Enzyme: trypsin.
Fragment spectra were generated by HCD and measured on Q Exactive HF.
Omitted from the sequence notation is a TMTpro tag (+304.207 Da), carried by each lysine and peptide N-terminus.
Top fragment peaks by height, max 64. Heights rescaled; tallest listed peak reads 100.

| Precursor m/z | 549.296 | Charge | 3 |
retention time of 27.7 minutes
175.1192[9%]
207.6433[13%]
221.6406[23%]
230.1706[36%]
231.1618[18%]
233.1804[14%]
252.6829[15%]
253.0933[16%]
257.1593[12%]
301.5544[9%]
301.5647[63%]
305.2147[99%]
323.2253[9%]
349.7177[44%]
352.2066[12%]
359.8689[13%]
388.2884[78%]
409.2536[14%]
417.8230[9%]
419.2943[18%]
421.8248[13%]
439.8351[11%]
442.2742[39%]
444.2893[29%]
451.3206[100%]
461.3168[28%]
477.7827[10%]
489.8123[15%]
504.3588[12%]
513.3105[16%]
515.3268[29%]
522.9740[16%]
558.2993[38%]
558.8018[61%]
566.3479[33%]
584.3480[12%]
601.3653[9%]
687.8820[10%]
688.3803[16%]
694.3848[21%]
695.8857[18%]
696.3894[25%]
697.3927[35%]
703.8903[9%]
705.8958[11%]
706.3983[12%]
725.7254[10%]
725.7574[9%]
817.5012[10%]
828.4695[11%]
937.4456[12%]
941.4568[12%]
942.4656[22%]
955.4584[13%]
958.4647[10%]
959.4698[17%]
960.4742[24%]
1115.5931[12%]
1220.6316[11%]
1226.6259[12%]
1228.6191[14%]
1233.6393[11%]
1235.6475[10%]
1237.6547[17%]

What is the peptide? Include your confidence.
  RAPS(+79.97)FHDK (prob. 0.99)

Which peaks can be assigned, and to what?
ion	m/z
b1++	231.1618
whole tag	305.2147
b4-H3PO4++	349.7177
y3++	352.2066
y1+	451.3206
b1+	461.3168
a2+	504.3588
b2-NH3+	515.3268
y2+	566.3479

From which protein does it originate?
Cytochrome c oxidase subunit 7B, mitochondrial (Cox7b, P56393), residues 29 to 36.